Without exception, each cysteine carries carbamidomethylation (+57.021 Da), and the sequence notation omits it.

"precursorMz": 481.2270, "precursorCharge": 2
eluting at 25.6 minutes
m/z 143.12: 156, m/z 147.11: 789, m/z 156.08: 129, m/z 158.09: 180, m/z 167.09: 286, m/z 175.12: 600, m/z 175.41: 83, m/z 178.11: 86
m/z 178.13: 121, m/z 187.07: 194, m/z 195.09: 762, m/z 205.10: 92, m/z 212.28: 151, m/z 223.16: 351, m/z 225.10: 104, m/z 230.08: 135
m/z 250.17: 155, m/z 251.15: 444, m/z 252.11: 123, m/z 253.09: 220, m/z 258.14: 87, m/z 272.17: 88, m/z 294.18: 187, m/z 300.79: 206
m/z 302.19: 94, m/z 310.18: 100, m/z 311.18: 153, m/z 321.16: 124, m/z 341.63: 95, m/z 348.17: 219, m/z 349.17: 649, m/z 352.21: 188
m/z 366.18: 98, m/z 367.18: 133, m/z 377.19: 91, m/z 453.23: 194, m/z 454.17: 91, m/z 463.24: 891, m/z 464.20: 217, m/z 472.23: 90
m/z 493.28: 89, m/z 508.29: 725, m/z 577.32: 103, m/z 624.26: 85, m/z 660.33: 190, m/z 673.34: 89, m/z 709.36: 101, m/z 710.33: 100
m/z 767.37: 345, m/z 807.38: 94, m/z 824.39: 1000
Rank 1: HGGSN(+0.98)GIYR, 0.98
Modified residues: deamidation on N5
Precursor mass error: -2.0 ppm
Matched intensity: 36%
Bond coverage: 5 of 8
Protein match: Steryl-sulfatase (Sts, P15589)
Peak labels: 824.39 (y8) | 195.09 (b2) | 508.29 (y4) | 175.12 (y1) | 767.37 (y7) | 167.09 (a2) | 158.09 (y1-NH3) | 321.16 (y2-NH3) | 252.11 (b3) | 454.17 (b5) | 472.23 (precursor-H2O^2)

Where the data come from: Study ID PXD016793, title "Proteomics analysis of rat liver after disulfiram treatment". The sample is from Rattus norvegicus. Sample details: strain: Sprague-Dawley; material: liver; treatment: none (standard diet alone); dose: 0 mg/kg body weight; medium: standard diet; time: 12 weeks. Protein cleavage by trypsin. The instrument was Q Exactive, and the fragmentation method was HCD.